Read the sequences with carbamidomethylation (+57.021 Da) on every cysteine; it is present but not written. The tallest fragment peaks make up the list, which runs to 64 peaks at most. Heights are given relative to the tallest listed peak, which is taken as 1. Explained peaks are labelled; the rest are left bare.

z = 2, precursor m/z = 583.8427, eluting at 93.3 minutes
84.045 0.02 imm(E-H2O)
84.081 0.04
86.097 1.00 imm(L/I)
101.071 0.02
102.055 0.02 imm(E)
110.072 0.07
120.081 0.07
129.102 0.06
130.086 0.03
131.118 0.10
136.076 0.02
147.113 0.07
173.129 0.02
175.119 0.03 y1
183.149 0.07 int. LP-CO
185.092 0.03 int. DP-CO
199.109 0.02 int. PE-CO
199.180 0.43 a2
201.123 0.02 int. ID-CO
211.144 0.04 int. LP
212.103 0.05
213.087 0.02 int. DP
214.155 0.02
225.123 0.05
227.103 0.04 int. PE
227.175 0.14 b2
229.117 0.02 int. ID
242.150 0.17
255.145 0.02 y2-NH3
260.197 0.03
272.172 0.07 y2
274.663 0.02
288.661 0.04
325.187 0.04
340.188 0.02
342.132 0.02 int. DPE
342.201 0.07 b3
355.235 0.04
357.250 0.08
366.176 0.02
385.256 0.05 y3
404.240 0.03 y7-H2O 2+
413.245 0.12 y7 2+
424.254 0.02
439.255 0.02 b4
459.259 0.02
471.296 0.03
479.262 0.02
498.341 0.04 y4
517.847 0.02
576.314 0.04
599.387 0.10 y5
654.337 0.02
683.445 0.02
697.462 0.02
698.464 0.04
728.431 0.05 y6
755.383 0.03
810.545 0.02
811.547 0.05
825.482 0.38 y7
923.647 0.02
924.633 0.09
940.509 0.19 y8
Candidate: LIDPETLLPR
How sure: high, 99%
Modifications: none
Formula: C53H91N13O16
Monoisotopic mass: 1165.6707 Da
Bond coverage: 8 of 9
Protein: Cullin-associated NEDD8-dissociated protein 1 (CAND1, Q86VP6)
Protein positions: 960-969
Measured neutral mass: 1165.671 Da
Peptide ends: one end was not made by the enzyme
Order not fixed by the main ion series: none

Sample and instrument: The biological material was derived from Homo sapiens. Protein cleavage by trypsin. Which instrument and fragmentation? Q Exactive HF and HCD.